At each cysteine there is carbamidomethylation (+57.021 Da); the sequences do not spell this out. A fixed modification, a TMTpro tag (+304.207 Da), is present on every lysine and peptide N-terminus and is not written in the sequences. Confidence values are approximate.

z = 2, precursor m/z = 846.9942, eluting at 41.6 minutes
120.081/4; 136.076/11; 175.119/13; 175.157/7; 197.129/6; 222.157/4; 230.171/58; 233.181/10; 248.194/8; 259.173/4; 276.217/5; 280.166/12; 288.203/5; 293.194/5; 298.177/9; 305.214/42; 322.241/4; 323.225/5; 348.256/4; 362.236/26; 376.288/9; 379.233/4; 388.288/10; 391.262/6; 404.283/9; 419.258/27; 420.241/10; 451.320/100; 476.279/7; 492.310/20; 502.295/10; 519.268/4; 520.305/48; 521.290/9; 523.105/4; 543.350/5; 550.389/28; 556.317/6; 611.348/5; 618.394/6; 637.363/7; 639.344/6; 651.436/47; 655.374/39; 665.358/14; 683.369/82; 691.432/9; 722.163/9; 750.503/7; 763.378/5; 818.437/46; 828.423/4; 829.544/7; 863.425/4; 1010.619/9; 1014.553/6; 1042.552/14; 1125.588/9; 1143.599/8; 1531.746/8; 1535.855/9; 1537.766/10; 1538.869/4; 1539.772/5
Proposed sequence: GGTYYPVTVK, 99%
Molecular formula: C67[13C]14H127N13[15N]4O21
Monoisotopic mass: 1691.9744 Da
Error: -0.3 ppm
Matched intensity: 63%
Cleavages seen: 8 of 9
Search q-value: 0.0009
From protein: Methylcrotonoyl-CoA carboxylase beta chain, mitochondrial (Mccc2, Q5XIT9)
Position in protein: 142-151
Labelled peaks:
m/z 451.320: y1
m/z 683.369: b4
m/z 520.305: b3
m/z 651.436: y3
m/z 305.214: cleaved tag
m/z 655.374: a4
m/z 550.389: y2
m/z 419.258: b2
m/z 362.236: b1
m/z 492.310: a3
m/z 1042.552: b7
m/z 665.358: b4-H2O
m/z 280.166: internal-PVT-H2O
m/z 136.076: imm. Y
m/z 502.295: b3-H2O
m/z 1125.588: b8-H2O
m/z 298.177: internal-PVT
m/z 1010.619: y6
m/z 1143.599: b8
m/z 829.544: y5-H2O
m/z 750.503: y4
m/z 1014.553: a7
m/z 197.129: internal-PV
m/z 391.262: a2
m/z 828.423: b5-H2O

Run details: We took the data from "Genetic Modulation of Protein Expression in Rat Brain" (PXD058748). Sample organism: Rattus norvegicus. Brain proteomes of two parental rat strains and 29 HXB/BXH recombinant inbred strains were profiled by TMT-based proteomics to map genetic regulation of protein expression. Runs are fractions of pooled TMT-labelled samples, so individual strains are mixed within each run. Recorded for this sample: material: whole brain. The digest was prepared with trypsin. MS2 spectra: HCD, acquired on Orbitrap Fusion.